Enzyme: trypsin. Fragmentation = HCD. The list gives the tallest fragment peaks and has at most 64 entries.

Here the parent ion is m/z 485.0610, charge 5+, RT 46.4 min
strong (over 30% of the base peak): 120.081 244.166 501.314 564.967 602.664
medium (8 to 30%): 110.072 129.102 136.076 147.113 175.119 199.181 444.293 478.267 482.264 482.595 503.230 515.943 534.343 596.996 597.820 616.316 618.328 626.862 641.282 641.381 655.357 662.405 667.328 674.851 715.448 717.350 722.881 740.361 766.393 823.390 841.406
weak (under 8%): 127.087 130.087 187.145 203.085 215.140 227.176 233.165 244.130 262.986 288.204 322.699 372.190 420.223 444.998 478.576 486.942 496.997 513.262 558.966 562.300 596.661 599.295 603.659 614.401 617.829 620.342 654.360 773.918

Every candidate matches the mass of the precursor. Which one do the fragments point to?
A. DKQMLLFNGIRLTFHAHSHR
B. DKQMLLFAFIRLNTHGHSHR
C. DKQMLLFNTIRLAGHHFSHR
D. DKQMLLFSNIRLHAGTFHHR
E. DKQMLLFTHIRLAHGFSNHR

DKQMLLFTHIRLAHGFSNHR (E). Match counts for b and y ions: 8 for A, 8 for B, 8 for C, 9 for D and 14 for E.

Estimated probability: 0.99
Peak labels:
- 175.119: y1
- 513.262: y4
- 717.350: y6
- 597.820: y10++
- 654.360: y11++
- 722.881: y12++
- 482.264: y12+++
- 515.943: y13+++
- 564.967: y14+++
- 602.664: y15+++
- 244.130: b2
- 372.190: b3
- 503.230: b4
- 616.316: b5
- 599.295: b5-NH3
- 110.072: immonium H
- 120.081: immonium F
- 482.595: y12+++ M+1